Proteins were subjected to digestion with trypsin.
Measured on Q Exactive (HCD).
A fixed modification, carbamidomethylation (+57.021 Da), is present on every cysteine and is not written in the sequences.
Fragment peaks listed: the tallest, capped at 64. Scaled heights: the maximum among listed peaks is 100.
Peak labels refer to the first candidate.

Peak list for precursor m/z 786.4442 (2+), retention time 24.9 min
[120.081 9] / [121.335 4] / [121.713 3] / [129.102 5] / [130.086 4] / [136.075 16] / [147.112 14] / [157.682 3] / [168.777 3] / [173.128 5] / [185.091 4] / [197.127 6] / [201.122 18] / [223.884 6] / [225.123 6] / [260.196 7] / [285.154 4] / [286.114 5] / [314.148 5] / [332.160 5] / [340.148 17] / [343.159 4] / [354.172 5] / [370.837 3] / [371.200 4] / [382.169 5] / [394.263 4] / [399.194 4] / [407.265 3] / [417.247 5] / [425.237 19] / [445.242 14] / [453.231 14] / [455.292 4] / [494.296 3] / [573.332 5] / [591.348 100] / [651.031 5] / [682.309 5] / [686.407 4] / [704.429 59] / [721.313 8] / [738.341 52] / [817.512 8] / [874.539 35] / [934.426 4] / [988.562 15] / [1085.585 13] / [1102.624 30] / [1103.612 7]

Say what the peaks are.
147.112 → y1
260.196 → y2
407.265 → y3
494.296 → y4
591.348 → y5
704.429 → y6
817.512 → y7
874.539 → y8
1102.624 → y10
129.102 → y1-H2O
130.086 → y1-NH3
573.332 → y5-H2O
1085.585 → y10-NH3
225.123 → b2-NH3
340.148 → b3-NH3
453.231 → b4-NH3
738.341 → b7-NH3
185.091 → int(PS)
285.154 → int(NGI)
286.114 → int(NNG)
314.148 → int(PSF-H2O)
332.160 → int(PSF)
343.159 → int(DIN)
445.242 → int(LPSF)
120.081 → imm(F)

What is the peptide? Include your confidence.
QIDINNGILPSFLK 0.99

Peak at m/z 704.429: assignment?
Identity of m/z 704.429: y6 - the last 6 residues (LPSFLK), charge 1+.

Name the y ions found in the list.
y1, y2, y3, y4, y5, y6, y7, y8 and y10.